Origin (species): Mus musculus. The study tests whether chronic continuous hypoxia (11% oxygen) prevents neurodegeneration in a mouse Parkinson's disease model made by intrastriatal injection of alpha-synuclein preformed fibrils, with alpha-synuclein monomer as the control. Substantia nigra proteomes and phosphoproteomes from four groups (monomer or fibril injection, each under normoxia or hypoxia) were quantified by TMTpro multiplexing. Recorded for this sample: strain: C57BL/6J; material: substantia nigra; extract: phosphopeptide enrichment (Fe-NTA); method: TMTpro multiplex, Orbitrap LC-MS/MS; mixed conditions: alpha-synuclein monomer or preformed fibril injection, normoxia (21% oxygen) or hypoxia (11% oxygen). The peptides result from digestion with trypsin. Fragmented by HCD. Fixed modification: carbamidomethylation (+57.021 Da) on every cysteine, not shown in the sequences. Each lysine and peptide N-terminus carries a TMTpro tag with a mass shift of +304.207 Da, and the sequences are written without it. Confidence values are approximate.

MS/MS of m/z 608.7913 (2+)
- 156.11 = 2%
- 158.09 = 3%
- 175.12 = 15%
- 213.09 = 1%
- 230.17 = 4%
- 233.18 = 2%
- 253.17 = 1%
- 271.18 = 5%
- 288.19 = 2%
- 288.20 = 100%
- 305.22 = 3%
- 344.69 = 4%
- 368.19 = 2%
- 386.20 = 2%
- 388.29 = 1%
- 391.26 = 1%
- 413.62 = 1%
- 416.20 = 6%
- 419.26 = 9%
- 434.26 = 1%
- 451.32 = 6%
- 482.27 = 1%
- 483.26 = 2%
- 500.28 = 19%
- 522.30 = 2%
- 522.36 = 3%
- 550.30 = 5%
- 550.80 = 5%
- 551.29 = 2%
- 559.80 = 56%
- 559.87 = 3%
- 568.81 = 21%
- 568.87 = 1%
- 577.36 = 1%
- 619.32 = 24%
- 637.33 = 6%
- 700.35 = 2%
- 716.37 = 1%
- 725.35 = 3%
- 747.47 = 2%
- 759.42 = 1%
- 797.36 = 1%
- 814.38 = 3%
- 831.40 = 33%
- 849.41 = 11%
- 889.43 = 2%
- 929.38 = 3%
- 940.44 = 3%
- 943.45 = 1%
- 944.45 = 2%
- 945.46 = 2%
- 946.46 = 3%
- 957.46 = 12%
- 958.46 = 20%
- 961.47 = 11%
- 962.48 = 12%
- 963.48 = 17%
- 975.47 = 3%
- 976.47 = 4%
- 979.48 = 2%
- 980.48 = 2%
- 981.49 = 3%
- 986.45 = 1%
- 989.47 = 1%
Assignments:
  175.12 y1 +R
  288.20 y2 +L
  500.28 y4 +PD
  419.26 b1 +N
  550.30 b2 +M
  929.38 b5 +S[Phospho]PD
  158.09 y1-17
  271.18 y2-17
  386.20 y3-17
  482.27 y4-18
  483.26 y4-17
  700.35 y6-98
  619.32 b3-98
  716.37 b4-98
  831.40 b5-98
  391.26 a1
  522.30 a2
  559.80 parent-98^2
  213.09 int. PD
  305.22 cleaved tag
Best candidate: NMS[Phospho]PDLR
Assignment confidence: confident
Modified residues: phosphorylation on S3
Theoretical neutral mass: 1215.5644 Da
Error: +3.0 ppm
Protein match: Gamma-adducin (Add3, Q9QYB5)
Residues: 40-46
Precursor neutral mass: 1215.568 Da
Residues the ladder does not order: P4-D5